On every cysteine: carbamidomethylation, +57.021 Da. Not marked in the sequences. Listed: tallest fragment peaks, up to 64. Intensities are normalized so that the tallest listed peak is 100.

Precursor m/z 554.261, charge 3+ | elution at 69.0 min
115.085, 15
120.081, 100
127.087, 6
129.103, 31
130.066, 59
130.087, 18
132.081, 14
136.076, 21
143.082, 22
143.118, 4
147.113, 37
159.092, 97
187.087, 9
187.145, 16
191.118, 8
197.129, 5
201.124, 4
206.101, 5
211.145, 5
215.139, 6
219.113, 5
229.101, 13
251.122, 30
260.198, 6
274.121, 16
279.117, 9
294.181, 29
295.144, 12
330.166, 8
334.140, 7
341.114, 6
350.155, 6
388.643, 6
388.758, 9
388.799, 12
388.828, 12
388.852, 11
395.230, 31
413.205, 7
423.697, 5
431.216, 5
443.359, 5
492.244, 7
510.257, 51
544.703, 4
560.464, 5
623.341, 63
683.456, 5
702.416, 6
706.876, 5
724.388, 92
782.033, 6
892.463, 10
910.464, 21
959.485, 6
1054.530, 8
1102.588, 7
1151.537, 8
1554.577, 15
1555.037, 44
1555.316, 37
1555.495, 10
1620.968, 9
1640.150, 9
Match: AAMFADGSWTLDTFK - almost certain
Chemical formula: C76H109N17O23S
Calculated mass: 1659.7603 Da
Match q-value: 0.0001
Protein: Probable sugar-binding periplasmic protein (FUT82_15225, A0A0B7GUY2)
Residues: 262-276
Residues the ladder does not order: F4-D6, G7-S8
Marked peaks: [(115.085, "a2"), (120.081, "immonium F"), (129.103, "y1-H2O"), (130.087, "y1-NH3"), (143.082, "b2"), (147.113, "y1"), (159.092, "immonium W"), (187.145, "int TL-CO"), (191.118, "int FA-CO"), (197.129, "int TL-H2O"), (215.139, "int TL"), (219.113, "int FA"), (251.122, "int MF-CO"), (274.121, "b3"), (279.117, "int MF"), (294.181, "y2"), (330.166, "int TLD"), (334.140, "int FAD"), (350.155, "int AMF"), (395.230, "y3"), (431.216, "int TLDT"), (492.244, "y4-H2O"), (510.257, "y4"), (623.341, "y5"), (724.388, "y6"), (892.463, "y7-H2O"), (910.464, "y7"), (1054.530, "y9")]

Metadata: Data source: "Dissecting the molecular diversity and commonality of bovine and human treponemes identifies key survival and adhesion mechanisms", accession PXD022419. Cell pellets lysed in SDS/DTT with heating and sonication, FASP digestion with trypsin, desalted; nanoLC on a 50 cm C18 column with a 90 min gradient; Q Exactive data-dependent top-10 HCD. Experimental condition: organism: Treponema phagedenis; material: cell pellet. Protein digestion was performed with trypsin. Instrument of acquisition: Q Exactive.